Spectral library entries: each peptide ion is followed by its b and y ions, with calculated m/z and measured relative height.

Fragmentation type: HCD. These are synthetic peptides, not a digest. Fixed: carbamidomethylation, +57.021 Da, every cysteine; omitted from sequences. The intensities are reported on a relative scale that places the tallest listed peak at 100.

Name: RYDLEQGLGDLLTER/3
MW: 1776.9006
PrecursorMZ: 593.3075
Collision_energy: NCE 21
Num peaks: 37
175.119 2 y1
259.650 1 y4++
304.162 5 y2
316.192 3 y5++
320.172 1 b2
339.166 7 b5++
373.706 1 y6++
402.217 4 y7++
403.196 10 b6++
405.209 32 y3
431.706 41 b7++
435.199 2 b3
458.759 7 y8++
487.269 7 y9++
488.248 18 b8++
516.759 8 b9++
518.293 37 y4
548.283 11 b4
551.299 9 y10++
574.273 15 b10++
615.820 1 y11++
630.815 12 b11++
677.325 25 b5
687.357 5 b12++
729.875 1 y13++
737.880 3 b13++
746.404 20 y6
803.426 100 y7
805.384 16 b6
862.405 67 b7
916.510 6 y8
973.531 17 y9
975.489 7 b8
1032.511 2 b9
1101.590 1 y10
1147.538 12 b10
1260.622 3 b11

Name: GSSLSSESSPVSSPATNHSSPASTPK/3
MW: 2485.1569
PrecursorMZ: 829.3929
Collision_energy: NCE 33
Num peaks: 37
145.061 7 b2
147.113 9 y1
232.093 21 b3
244.166 100 y2
345.177 7 b4
345.213 15 y3
432.245 3 y4
503.282 2 y5
519.241 4 b6
563.778 4 y11++
599.297 2 y12++
600.335 27 y6
647.823 37 y13++
687.367 13 y7
691.339 17 y14++
734.855 28 y15++
774.399 17 y8
784.389 5 y16++
822.348 1 b9
832.916 63 y17++
876.432 15 y18++
911.458 15 y9
919.948 17 y19++
984.469 5 y20++
1025.501 8 y10
1027.967 8 b22++
1027.985 8 y21++
1071.483 12 b23++
1071.501 12 y22++
1126.549 7 y11
1128.043 1 y23++
1197.586 5 y12
1294.639 39 y13
1381.671 10 y14
1468.703 15 y15
1567.771 2 y16
1664.824 5 y17

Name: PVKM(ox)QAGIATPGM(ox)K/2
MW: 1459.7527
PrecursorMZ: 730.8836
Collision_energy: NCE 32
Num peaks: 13
147.113 16 y1
197.128 21 b2
294.148 13 y2
325.223 24 b3
448.222 100 y4
472.259 11 b4
549.270 26 y5
620.307 16 y6
632.823 17 y12++
790.413 14 y8
841.460 9 b8
861.450 23 y9
1013.545 24 b10

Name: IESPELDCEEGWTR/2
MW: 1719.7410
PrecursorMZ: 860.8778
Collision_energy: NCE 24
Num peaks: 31
175.119 3 y1
243.134 19 b2
276.167 7 y2
330.166 11 b3
427.219 3 b4
462.246 2 y3
519.267 9 y4
526.709 1 y8++
556.261 5 b5
583.251 1 y9++
647.772 1 y10++
648.310 5 y5
669.345 5 b6
696.298 100 y11++
739.814 85 y12++
777.353 4 y6
784.372 2 b7
804.336 3 y13++
937.383 12 y7
944.403 1 b8
1052.410 25 y8
1073.446 1 b9
1165.494 15 y9
1202.488 1 b10
1259.510 1 b11
1294.537 5 y10
1391.590 21 y11
1445.589 1 b12
1478.622 16 y12
1546.637 1 b13
1607.664 1 y13

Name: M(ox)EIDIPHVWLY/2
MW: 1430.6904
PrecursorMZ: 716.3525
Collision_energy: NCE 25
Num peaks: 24
182.081 27 y1
277.085 90 b2
295.165 36 y2
390.169 82 b3
426.700 10 b7++
476.234 20 b8++
481.245 13 y3
505.196 58 b4
569.273 72 b9++
578.313 1 y9++
580.313 6 y4
618.280 32 b5
625.816 82 b10++
715.333 2 b6
717.372 6 y5
814.425 100 y6
852.392 10 b7
927.509 24 y7
951.460 33 b8
1042.536 77 y8
1137.540 33 b9
1155.620 56 y9
1250.624 16 b10
1284.662 9 y10

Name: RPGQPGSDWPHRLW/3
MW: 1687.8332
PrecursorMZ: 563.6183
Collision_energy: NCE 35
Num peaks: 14
205.097 12 y1
254.161 9 b2
297.161 3 b6++
306.174 9 y4++
354.701 36 y5++
439.241 43 b4
474.282 13 y3
593.315 7 b6
611.341 39 y4
680.347 11 b7
708.394 100 y5
795.374 92 b8
894.473 13 y6
981.454 7 b9

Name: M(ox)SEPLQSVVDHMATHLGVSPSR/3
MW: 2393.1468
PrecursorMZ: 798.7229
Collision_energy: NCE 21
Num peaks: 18
235.075 28 b2
364.117 31 b3
446.236 3 y4
477.262 4 y9++
602.326 12 y6
646.830 5 y12++
702.313 6 b6
704.344 7 y13++
715.410 4 y7
753.878 8 y14++
803.412 5 y15++
840.379 6 b15++
846.928 20 y16++
896.921 11 b16++
910.957 11 y17++
967.499 3 y18++
1016.026 100 y19++
1124.063 5 y21++

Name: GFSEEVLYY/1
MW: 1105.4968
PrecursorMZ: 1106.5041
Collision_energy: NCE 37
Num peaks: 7
182.081 10 y1
205.097 88 b2
292.129 100 b3
345.145 48 y2
421.172 40 b4
550.214 34 b5
649.283 10 b6

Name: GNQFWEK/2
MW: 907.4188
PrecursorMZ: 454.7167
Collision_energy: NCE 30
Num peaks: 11
147.113 69 y1
172.072 50 b2
276.155 59 y2
300.130 19 b3
369.184 2 y5++
426.206 16 y6++
447.199 2 b4
462.235 100 y3
609.303 86 y4
633.278 2 b5
737.362 47 y5

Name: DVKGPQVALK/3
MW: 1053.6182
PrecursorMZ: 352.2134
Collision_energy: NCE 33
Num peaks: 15
147.113 100 y1
215.103 15 b2
249.140 2 b5++
260.197 57 y2
328.211 4 y6++
331.234 52 y3
343.198 5 b3
400.219 44 b4
420.769 10 y8++
430.302 33 y4
497.272 4 b5
558.361 4 y5
625.330 7 b6
655.414 7 y6
712.435 20 y7

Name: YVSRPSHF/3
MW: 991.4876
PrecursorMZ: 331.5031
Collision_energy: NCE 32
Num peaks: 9
166.086 100 y1
263.139 7 b2
303.145 45 y2
365.685 69 y6++
390.177 21 y3
415.219 63 y7++
487.230 35 y4
643.331 9 y5
730.363 88 y6

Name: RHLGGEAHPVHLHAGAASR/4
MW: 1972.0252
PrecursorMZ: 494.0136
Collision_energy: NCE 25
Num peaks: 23
175.119 8 y1
335.175 32 y7++
361.191 14 b7++
372.540 11 y11+++
391.717 9 y8++
418.227 6 y12+++
429.720 33 b8++
441.906 18 y13+++
460.246 11 y9++
461.247 25 y5
481.257 46 b13+++
504.936 17 b14+++
509.781 7 y10++
532.284 45 y6
558.307 100 y11++
596.310 17 b11++
626.837 5 y12++
650.337 20 b6
652.852 35 b12++
669.343 10 y7
721.374 29 b7
721.382 29 b13++
858.433 11 b8

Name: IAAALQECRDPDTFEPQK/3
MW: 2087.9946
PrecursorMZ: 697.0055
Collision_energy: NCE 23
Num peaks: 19
147.113 10 y1
185.128 62 b2
256.166 26 b3
327.203 23 b4
372.224 13 y3
440.287 10 b5
564.777 5 b10++
613.303 7 b11++
670.817 9 b12++
749.383 10 y6
761.336 33 y12++
825.365 53 y13++
857.419 79 b8
859.396 11 b15++
881.907 37 y14++
917.425 31 y15++
952.944 100 y16++
961.463 16 y8
988.463 42 y17++